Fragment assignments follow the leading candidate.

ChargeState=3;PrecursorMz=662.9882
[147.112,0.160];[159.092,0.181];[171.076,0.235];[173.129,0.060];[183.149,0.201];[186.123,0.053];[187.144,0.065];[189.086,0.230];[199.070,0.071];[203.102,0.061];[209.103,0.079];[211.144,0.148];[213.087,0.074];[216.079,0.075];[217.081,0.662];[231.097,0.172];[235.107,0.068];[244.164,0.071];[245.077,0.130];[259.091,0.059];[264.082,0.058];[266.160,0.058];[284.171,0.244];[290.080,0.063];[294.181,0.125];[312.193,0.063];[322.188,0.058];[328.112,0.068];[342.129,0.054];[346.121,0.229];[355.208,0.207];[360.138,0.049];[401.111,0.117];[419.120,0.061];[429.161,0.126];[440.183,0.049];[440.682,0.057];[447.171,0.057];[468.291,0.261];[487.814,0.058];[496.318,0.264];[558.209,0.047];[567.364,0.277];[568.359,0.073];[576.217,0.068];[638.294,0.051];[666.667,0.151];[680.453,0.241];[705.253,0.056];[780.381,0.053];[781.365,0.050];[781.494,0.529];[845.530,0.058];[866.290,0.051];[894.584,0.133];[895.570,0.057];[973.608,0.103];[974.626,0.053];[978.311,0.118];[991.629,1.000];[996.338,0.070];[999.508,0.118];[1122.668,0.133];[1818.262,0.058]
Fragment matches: 147.11 is y1; 284.17 is y2; 355.21 is y3; 468.29 is y4; 567.36 is y5; 680.45 is y6; 781.49 is y7; 894.58 is y8; 991.63 is y9; 496.32 is y9^2+; 1122.67 is y10; 217.08 is b2; 346.12 is b3; 447.17 is b4; 576.22 is b5; 705.25 is b6; 996.34 is b8; 266.16 is y2-18; 973.61 is y9-18; 199.07 is b2-18; 328.11 is b3-18; 429.16 is b4-18; 558.21 is b5-18; 978.31 is b8-18; 189.09 is a2; 183.15 is internal-PL-28; 203.10 is internal-ET-28; 209.10 is internal-AH; 211.14 is internal-PL; 213.09 is internal-ET-18; 231.10 is internal-ET; 245.08 is internal-DE; 259.09 is internal-EE; 290.08 is internal-EC[Carbamidomethyl]; 294.18 is internal-PLT-18; 312.19 is internal-PLT; 322.19 is internal-LAH; 342.13 is internal-ETE-18; 360.14 is internal-ETE; 401.11 is internal-EEC[Carbamidomethyl]-18; 419.12 is internal-EEC[Carbamidomethyl]
Assignment: TDETEEC[Carbamidomethyl]MPLTIVLAHK [confident, 99%]
Explained intensity: 79%
Bond coverage: 15 of 16
Taxon: Homo sapiens

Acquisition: Source organism: Homo sapiens. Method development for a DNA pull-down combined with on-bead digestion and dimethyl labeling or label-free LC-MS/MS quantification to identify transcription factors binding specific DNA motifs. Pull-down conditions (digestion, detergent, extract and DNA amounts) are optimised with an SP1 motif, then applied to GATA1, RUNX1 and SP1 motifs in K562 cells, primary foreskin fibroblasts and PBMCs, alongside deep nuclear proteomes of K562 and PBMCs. Sample conditions: strain: K562; treatment: none (nuclear proteome); extract: nuclear extract, FASP digest; method: label-free, SAX fractionation; fraction: SAX pH 4. These are HCD spectra.